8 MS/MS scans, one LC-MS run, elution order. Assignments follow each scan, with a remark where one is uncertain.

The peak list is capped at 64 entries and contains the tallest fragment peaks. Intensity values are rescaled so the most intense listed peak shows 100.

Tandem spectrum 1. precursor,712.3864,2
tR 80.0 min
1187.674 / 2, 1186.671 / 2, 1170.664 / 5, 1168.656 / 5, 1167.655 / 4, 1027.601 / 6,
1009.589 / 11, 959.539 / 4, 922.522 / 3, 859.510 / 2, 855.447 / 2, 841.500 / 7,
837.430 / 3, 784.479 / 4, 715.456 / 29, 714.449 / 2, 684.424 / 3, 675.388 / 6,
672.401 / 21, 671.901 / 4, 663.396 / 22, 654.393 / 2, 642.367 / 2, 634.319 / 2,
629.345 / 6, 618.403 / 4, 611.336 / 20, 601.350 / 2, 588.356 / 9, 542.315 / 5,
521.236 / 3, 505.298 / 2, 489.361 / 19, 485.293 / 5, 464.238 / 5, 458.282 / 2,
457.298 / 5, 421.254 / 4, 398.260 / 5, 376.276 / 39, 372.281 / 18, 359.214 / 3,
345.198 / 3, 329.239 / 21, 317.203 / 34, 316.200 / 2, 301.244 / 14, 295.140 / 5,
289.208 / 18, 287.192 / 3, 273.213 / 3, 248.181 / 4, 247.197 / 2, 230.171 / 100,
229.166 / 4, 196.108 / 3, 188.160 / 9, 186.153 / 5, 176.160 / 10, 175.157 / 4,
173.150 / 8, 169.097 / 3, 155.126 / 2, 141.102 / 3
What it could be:
  [TMT6plex]-SPAGS[Phospho]PELK[TMT6plex] | near certain
Theoretical neutral mass: 1422.7525 Da; Precursor error: +4.0 ppm; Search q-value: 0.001
Peak assignments:
internal-PA-CO: 141.102
internal-PA: 169.097
whole tag: 230.171
a1: 289.208
b1: 317.203
y1: 376.276
y6-H3PO4++: 421.254
a3: 457.298
b3: 485.293
y2: 489.361
y8-H3PO4++: 505.298
b4: 542.315
b5-H3PO4: 611.336
y3: 618.403
prec-H3PO4++: 663.396
y4: 715.456
y5-H3PO4: 784.479
b7-H3PO4: 837.430
y6-H3PO4: 841.500
y8-H3PO4: 1009.589

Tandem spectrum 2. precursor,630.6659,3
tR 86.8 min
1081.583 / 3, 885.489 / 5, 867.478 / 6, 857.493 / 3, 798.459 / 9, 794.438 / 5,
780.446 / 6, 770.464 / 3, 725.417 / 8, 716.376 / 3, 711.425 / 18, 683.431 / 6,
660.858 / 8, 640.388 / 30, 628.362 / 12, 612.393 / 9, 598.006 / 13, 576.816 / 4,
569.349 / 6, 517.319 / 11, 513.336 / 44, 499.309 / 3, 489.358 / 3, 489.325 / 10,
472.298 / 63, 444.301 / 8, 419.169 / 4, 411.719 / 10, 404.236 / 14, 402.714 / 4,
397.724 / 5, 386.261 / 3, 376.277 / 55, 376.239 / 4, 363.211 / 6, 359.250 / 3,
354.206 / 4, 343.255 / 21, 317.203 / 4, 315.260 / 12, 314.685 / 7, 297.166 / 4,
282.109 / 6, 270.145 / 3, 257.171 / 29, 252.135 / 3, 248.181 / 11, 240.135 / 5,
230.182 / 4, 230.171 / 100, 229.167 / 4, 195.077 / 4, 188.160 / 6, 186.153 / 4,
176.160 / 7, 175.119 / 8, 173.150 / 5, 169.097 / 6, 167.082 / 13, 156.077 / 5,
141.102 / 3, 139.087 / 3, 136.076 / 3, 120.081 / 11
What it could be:
  [TMT6plex]-LEPAASSLS[Phospho]PDHK[TMT6plex] | near certain
Theoretical neutral mass: 1888.9701 Da; Precursor error: +3.0 ppm; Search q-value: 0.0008
Peak assignments:
internal-PA-CO: 141.102
internal-PA: 169.097
whole tag: 230.171
internal-PAA: 240.135
y2++: 257.171
y3++: 314.685
a1: 315.260
b1: 343.255
y4-H2O++: 354.206
y1-NH3: 359.250
y4++: 363.211
y1: 376.277
y5-H3PO4++: 397.724
a2: 444.301
b2: 472.298
y2: 513.336
b3: 569.349
y9-H3PO4++: 576.816
prec-H3PO4+++: 598.006
a4: 612.393
y3: 628.362
b4: 640.388
y11-H3PO4++: 660.858
a5: 683.431
b5: 711.425
y4: 725.417
a6: 770.464
b6-H2O: 780.446
y5-H3PO4: 794.438
b6: 798.459
a7: 857.493
b7-H2O: 867.478
b7: 885.489
y8-H3PO4: 1081.583

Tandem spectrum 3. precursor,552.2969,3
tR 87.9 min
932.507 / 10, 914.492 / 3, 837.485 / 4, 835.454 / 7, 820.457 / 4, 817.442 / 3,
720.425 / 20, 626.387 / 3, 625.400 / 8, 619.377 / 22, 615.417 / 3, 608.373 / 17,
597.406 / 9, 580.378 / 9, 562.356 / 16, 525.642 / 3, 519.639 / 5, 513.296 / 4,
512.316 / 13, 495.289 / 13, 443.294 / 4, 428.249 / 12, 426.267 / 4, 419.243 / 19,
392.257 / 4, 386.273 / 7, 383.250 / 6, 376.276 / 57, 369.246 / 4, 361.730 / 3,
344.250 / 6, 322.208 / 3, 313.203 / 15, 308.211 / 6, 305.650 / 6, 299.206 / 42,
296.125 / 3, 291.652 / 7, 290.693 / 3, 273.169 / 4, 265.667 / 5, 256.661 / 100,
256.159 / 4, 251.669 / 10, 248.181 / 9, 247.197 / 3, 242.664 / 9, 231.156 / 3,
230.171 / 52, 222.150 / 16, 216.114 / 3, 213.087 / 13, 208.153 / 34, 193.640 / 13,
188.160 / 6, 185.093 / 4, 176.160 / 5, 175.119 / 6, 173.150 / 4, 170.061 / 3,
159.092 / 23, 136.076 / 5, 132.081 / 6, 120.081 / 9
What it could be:
  [TMT6plex]-RGS[Phospho]LPDTGWK[TMT6plex] | near certain
Theoretical neutral mass: 1653.8646 Da; Precursor error: +2.6 ppm
Peak assignments:
imm(W): 159.092
internal-PD-CO: 185.093
b1++: 193.640
internal-PD: 213.087
b2++: 222.150
whole tag: 230.171
b3-H3PO4++: 256.661
y2-NH3++: 273.169
b3++: 305.650
b4-H3PO4++: 313.203
b5-H3PO4++: 361.730
y1: 376.276
b1: 386.273
b6-H3PO4++: 419.243
b2-NH3: 426.267
b2: 443.294
b3-H3PO4: 512.316
prec-H3PO4+++: 519.639
y2: 562.356
y3: 619.377
b4-H3PO4: 625.400
y4: 720.425
y5-H2O: 817.442
y5: 835.454
b6-H3PO4: 837.485
y6-H2O: 914.492
y6: 932.507

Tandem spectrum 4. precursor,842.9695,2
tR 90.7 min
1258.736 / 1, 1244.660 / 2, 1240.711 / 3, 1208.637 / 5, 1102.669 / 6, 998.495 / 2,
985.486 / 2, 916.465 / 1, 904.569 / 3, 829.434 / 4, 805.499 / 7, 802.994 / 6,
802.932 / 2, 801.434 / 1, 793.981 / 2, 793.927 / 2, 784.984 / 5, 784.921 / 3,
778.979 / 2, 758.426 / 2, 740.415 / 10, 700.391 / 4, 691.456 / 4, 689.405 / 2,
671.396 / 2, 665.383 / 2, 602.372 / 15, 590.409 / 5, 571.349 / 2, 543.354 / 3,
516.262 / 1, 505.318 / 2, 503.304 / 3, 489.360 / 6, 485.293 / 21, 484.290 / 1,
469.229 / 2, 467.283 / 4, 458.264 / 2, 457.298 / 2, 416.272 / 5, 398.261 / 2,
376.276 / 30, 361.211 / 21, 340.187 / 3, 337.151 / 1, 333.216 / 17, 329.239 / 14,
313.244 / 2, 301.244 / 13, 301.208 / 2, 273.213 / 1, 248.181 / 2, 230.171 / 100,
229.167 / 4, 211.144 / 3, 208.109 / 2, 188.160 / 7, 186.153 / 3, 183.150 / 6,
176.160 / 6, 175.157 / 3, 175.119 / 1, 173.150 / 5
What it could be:
  [TMT6plex]-VSS[Phospho]PTVNTTLK[TMT6plex] | very likely
Theoretical neutral mass: 1683.9214 Da; Precursor error: +1.8 ppm; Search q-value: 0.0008
Peak assignments:
whole tag: 230.171
a1: 301.244
b1: 329.239
y1: 376.276
b2-H2O: 398.261
b2: 416.272
b3-H3PO4: 485.293
y2: 489.360
y3: 590.409
y4: 691.456
prec-H3PO4++: 793.981
y5: 805.499
y6: 904.569
y8: 1102.669

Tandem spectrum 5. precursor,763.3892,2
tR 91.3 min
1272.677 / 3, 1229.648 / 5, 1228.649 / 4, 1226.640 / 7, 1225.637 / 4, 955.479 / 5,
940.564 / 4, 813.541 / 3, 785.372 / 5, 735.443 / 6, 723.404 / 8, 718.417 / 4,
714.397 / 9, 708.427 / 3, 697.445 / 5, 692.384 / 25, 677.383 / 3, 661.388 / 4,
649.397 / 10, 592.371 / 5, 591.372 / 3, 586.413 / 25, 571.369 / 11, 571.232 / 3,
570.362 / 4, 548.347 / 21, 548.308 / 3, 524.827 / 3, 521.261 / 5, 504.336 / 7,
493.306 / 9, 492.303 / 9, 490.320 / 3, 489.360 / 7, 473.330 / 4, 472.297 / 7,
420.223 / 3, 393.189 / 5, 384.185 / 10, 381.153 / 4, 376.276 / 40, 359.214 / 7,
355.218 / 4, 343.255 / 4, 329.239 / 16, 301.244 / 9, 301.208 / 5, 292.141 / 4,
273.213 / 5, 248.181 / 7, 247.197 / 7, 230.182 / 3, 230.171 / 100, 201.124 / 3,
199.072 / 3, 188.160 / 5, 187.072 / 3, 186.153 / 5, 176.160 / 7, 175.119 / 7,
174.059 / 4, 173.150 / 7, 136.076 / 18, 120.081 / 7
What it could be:
  [Acetyl]-MDTS[Phospho]RVQPIK[TMT6plex] | likely
  [Acetyl]-MDT[Phospho]SRVQPIK[TMT6plex] | long shot
These differ only in where the modification sits.
Peak assignments, assuming the first:
b1: 174.059
whole tag: 230.171
y1: 376.276
y2: 489.360
y8-H3PO4++: 570.362
y3: 586.413
y4-NH3: 697.445
prec-H3PO4++: 714.397
y5: 813.541

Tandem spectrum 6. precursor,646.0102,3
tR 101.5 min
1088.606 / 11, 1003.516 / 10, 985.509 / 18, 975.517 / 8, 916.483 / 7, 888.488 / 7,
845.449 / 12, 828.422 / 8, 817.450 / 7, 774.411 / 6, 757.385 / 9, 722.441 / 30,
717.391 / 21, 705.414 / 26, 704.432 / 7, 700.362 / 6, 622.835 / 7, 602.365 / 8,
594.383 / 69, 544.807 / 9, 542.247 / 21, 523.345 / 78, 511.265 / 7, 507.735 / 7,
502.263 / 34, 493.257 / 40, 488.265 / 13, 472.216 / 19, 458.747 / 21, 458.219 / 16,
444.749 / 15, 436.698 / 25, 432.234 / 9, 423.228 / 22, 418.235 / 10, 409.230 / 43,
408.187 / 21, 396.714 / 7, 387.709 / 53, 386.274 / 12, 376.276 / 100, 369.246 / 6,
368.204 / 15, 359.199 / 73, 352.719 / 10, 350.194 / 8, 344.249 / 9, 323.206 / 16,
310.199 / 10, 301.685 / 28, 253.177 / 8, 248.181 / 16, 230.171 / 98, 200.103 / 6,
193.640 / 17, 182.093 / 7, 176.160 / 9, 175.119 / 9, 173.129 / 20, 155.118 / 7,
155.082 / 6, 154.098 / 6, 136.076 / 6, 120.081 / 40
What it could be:
  [TMT6plex]-RFS[Phospho]DGAASIQAFK[TMT6plex] | near certain
Theoretical neutral mass: 1935.0021 Da; Precursor error: +3.4 ppm
Peak assignments:
imm(F): 120.081
b1++: 193.640
internal-QA: 200.103
whole tag: 230.171
b3-H3PO4++: 301.685
b4-H3PO4++: 359.199
y1: 376.276
b1: 386.274
b5-H3PO4++: 387.709
b4++: 408.187
b6-H3PO4++: 423.228
b5++: 436.698
b7-H3PO4++: 458.747
b6++: 472.216
b8-H3PO4++: 502.263
b7++: 507.735
y2: 523.345
b8-H2O++: 542.247
y3: 594.383
b3-H3PO4: 602.365
b10-H3PO4++: 622.835
y4-H2O: 704.432
y4-NH3: 705.414
b4-H3PO4: 717.391
y4: 722.441
b5-H3PO4: 774.411
b6-H3PO4: 845.449
b7-H3PO4: 916.483
b8-H3PO4: 1003.516

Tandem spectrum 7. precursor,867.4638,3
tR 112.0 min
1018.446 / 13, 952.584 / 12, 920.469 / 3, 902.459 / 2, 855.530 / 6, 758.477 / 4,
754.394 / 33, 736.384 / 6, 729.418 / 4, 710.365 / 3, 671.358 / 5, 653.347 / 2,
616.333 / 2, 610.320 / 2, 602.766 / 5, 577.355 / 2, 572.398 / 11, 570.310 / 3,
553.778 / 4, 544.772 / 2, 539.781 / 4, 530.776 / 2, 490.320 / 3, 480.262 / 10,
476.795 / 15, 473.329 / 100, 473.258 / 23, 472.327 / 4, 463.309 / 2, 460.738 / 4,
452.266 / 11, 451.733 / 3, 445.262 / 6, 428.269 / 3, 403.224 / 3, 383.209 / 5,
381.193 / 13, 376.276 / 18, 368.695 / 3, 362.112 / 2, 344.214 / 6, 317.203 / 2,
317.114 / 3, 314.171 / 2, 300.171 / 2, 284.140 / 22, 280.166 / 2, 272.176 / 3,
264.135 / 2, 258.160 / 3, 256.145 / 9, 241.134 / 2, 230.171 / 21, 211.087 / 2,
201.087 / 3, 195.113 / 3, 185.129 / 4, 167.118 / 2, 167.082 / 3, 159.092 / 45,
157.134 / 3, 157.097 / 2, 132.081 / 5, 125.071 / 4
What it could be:
  [TMT6plex]-NEPTT[Phospho]PSWLAEIPPWVPK[TMT6plex] | very likely
Theoretical neutral mass: 2599.3493 Da; Precursor error: +7.8 ppm
Peak assignments:
internal-LA-CO: 157.134
imm(W): 159.092
internal-PP-CO: 167.118
internal-LA: 185.129
internal-PP: 195.113
internal-AE: 201.087
whole tag: 230.171
internal-PW-CO: 256.145
internal-WL-CO: 272.176
internal-PW: 284.140
internal-WL: 300.171
internal-LAE: 314.171
b1: 344.214
y1: 376.276
internal-PPW: 381.193
internal-PWV: 383.209
y5++: 428.269
a2: 445.262
b2: 473.258
y2: 473.329
y6++: 476.795
internal-PPWV: 480.262
b3: 570.310
y3: 572.398
b4-H2O: 653.347
b4: 671.358
b5-H3PO4: 754.394
y4: 758.477
y5: 855.530
y6: 952.584
b7-H2O: 1018.446

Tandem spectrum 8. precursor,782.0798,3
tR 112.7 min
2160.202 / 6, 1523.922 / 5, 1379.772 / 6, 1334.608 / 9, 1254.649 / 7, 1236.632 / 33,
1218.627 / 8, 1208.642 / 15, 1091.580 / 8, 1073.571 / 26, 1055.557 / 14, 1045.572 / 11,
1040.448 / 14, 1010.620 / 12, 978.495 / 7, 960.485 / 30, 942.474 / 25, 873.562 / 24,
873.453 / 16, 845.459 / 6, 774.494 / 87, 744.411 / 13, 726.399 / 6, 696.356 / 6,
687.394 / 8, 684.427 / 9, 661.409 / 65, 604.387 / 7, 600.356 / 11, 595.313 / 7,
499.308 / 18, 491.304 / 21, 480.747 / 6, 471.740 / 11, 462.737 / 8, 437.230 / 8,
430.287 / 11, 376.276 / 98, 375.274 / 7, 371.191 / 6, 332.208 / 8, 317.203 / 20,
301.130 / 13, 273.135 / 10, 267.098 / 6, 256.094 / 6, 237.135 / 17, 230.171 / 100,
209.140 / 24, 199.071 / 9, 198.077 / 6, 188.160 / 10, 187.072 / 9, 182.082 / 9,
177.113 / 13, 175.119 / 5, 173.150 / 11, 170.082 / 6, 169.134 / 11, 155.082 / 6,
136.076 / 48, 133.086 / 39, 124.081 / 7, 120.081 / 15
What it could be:
  [TMT6plex]-SLS[Phospho]TSGESLYHVLGLDK[TMT6plex] | likely
  [TMT6plex]-SLSTS[Phospho]GESLYHVLGLDK[TMT6plex] | long shot
  [TMT6plex]-SLST[Phospho]SGESLYHVLGLDK[TMT6plex] | long shot
These differ only in where the modification sits.
Peak assignments, assuming the first:
imm(Y): 136.076
internal-GE: 187.072
internal-HV-CO: 209.140
whole tag: 230.171
internal-HV: 237.135
internal-YH-CO: 273.135
internal-YH: 301.130
b1: 317.203
y1: 376.276
b2: 430.287
y2: 491.304
b3-H3PO4: 499.308
b4-H3PO4: 600.356
y3: 604.387
y4: 661.409
b6-H3PO4: 744.411
y5: 774.494
b7-H3PO4: 873.453
y6: 873.562
b8-H3PO4: 960.485
y7: 1010.620
b8-H2O: 1040.448
b9-H3PO4: 1073.571
b10-H3PO4: 1236.632
b10: 1334.608

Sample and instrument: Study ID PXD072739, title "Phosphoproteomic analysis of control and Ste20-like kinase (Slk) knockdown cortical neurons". Biological source: Mus musculus. Sample details: material: cultured cortical neurons; time: 14-15 days in vitro; medium: Basal Medium Eagle with B-27, FBS, glucose, L-glutamine; extract: phosphopeptide enrichment; mixed conditions: control vector (channels 126-128C) and Slk knockdown shRNA (channels 129N-131). The enzyme used for digestion was trypsin. MS/MS on Q Exactive, fragmentation by HCD.